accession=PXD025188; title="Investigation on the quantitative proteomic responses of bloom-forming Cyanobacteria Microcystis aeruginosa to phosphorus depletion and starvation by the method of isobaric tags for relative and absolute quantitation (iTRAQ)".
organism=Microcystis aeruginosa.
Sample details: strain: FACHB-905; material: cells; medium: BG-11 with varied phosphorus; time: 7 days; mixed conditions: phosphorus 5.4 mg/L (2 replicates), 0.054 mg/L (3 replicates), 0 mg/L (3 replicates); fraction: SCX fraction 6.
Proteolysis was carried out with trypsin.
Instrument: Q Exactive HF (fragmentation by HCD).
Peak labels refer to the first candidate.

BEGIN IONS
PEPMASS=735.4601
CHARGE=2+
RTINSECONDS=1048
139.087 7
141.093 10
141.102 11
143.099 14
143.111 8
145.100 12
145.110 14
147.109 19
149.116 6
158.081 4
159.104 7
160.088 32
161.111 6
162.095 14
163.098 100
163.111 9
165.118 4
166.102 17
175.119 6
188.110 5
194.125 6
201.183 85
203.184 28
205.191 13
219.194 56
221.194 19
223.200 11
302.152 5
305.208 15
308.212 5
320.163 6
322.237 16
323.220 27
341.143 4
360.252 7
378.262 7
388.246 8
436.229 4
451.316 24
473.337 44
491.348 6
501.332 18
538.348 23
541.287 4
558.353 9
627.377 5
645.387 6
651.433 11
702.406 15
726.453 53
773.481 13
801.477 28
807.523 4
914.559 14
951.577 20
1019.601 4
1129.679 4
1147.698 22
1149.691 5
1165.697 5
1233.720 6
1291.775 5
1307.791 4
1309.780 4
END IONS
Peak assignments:
378.262  a1
451.316  y1
491.348  a2
501.332  b2-H2O
538.348  y2
558.353  b3-H2O
645.387  b4-H2O
651.433  y3
702.406  b5-H2O
726.453  parent-H2O 2+
801.477  b6-H2O
807.523  y5
914.559  b7-H2O
951.577  y7
1019.601  b8
Call: (itraq8)-TIGSGVISK(itraq8) - 0.99
Modified residues: an iTRAQ 8-plex tag on the N-terminus and an iTRAQ 8-plex tag on K9; Formula: C51[13C]14H116N16[15N]2O19; Calculated monoisotopic mass: 1468.9075 Da; Precursor error: -1.2 ppm; Matched intensity: 25%; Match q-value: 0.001; From protein: Elongation factor Tu (tuf, B0JSE0); Residues: 398-406; Species: Microcystis aeruginosa; Precursor neutral mass: 1468.906 Da; Order not fixed by the main ion series: T1-I2, G3-S4, G5-V6